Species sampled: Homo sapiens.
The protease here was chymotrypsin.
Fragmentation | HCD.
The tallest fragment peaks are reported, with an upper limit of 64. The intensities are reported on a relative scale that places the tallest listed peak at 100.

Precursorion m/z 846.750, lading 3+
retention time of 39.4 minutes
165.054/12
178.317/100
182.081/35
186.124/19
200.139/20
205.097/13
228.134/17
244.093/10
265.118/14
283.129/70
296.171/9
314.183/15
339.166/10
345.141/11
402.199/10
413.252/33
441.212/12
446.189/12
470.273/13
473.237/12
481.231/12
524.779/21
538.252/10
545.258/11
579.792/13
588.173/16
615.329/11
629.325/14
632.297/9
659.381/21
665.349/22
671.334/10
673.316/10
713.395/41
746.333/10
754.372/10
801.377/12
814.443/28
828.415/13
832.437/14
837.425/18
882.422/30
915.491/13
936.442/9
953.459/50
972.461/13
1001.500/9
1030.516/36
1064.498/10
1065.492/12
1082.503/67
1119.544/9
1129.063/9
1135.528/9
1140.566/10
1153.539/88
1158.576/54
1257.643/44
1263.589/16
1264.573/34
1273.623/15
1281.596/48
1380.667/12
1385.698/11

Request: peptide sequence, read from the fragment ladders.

The precursor at m/z 846.750, charge 3+, has a neutral mass of 2537.228 Da.

From the C-terminus, the y series, with water plus one proton (19.018) as its origin:
y1 182.081: +163.063 = Y
y2 283.129: +101.048 = T
y4 481.231: +198.102 = a gap consistent with P + T
y5 538.252: +57.021 = G
y 882.422: +344.170 = an unresolved gap
y 953.459: +71.037 = A
y 1082.503: +129.044 = E
y 1153.539: +71.036 = A
y 1281.596: +128.057 = Q
y 1380.667: +99.071 = V
MH+ minus the last y ion: 1157.57 = an unresolved gap

Starting from a proton (1.007), the b series reads from the N-terminus:
b2 186.124: +185.117 = a gap consistent with G + K
b3 314.183: +128.059 = Q
b4 413.252: +99.069 = V
b5 470.273: +57.021 = G
b 713.395: +243.122 = a gap consistent with D + K, or R + S
b 814.443: +101.048 = T
b 915.491: +101.048 = T
b 1030.516: +115.025 = D
b 1158.576: +128.060 = Q
b 1257.643: +99.067 = V
b 1385.698: +128.055 = Q

Result: [gap 185.117]QVG[gap 243.122]TTDQVQAEA[gap 344.170]G[gap 198.102]TY, incomplete where a mass is shown.

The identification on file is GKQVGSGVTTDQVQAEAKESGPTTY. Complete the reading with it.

185.117: GK, 185.116 by calculation
243.122: SGV, 243.122 by calculation
344.170: KES, 344.170 by calculation
198.102: PT, 198.100 by calculation
The peptide's calculated mass is 2537.225 Da.

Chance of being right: 0.99
Ions assigned: 1153.539 is y_11 | 283.129 is y_2 | 1082.503 is y_10 | 1158.576 is b_12 | 953.459 is y_9 | 1281.596 is y_12 | 1257.643 is b_13 | 713.395 is b_8 | 1030.516 is b_11 | 182.081 is y_1 | 1264.573 is y_12-NH3 | 413.252 is b_4 | 882.422 is y_8 | 814.443 is b_9 | 200.139 is internal AK | 186.124 is b_2 | 228.134 is internal QV | 1263.589 is y_12-H2O | 314.183 is b_3 | 265.118 is y_2-H2O | 629.325 is b_13++ | 915.491 is b_10 | 470.273 is b_5 | 579.792 is b_12++ | 481.231 is y_4 | 1380.667 is y_13 | 1065.492 is y_10-H2O isotope | 446.189 is internal TTDQ | 1385.698 is b_14 | 345.141 is internal TDQ | 402.199 is internal KESG | 244.093 is internal DQ | 538.252 is y_5 | 1140.566 is b_12-H2O | 1064.498 is y_10-H2O | 632.297 is y_12-H2O++ | 1135.528 is y_11-H2O | 296.171 is b_3-H2O